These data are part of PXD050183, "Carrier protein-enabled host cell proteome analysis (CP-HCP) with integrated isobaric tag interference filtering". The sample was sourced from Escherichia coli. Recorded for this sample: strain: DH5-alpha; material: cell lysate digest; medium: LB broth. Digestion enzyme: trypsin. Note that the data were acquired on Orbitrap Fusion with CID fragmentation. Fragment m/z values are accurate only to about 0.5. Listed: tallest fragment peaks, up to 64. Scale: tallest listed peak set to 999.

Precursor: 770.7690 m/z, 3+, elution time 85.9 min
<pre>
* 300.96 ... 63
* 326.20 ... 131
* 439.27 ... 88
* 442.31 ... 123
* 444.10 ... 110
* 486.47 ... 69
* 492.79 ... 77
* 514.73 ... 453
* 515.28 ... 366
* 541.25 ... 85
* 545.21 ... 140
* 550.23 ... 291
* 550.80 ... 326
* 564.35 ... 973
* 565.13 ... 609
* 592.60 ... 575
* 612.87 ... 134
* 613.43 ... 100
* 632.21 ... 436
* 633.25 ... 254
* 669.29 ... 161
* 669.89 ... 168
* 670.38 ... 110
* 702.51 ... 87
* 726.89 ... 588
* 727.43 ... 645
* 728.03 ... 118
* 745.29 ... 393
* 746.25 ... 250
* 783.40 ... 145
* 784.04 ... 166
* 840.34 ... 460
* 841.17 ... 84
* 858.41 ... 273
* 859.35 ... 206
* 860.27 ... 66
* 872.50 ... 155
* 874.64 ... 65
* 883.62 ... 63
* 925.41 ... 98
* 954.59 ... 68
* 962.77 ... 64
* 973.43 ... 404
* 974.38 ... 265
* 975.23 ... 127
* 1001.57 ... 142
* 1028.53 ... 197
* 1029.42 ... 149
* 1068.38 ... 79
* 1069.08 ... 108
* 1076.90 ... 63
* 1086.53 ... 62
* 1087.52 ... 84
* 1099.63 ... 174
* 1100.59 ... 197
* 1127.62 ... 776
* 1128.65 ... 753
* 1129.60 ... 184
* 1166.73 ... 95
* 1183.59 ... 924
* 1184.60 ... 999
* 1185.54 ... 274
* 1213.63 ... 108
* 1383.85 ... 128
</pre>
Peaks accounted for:
y(4)+	444.10
y(5)+ +T	545.21
y(6)+ +S	632.21
y(7)+ +I	745.29
y(8)+ +I	858.41
y(9)+ +D	973.43
y(10)+ +I	1086.53
y(11)+ +P	1183.59
y(11)++	592.60
b(6)++	486.47
b(7)+ +G	1028.53
b(7)++	514.73
b(8)+ +V	1127.62
b(8)++	564.35
b(9)++ +P	612.87
b(10)++ +I	669.89
b(11)++ +D	726.89
b(12)++ +I	783.40
b(13)++ +I	840.34
b(14)++ +S	883.62
b(18)++	1069.08
b(14)-H2O++	874.64
a(8)+	1099.63
y(9)+ 13C	974.38
b(7)+ 13C	1029.42
Match: [+229.1629]-RIEELTGVPIDIISTGPDR (almost certain, 99%)
Modified residues: a TMT 6/10/11-plex tag on the N-terminus; Molecular formula: C98[13C]4H173N26[15N]O33; Calculated mass: 2309.2794 Da; Precursor error: +2.5 ppm; Intensity explained: 50%; Cleavages seen: 11 of 18; From protein: Adenylosuccinate synthetase (purA, P0A7D6); Protein positions: 402-420; Protein's organism: Escherichia coli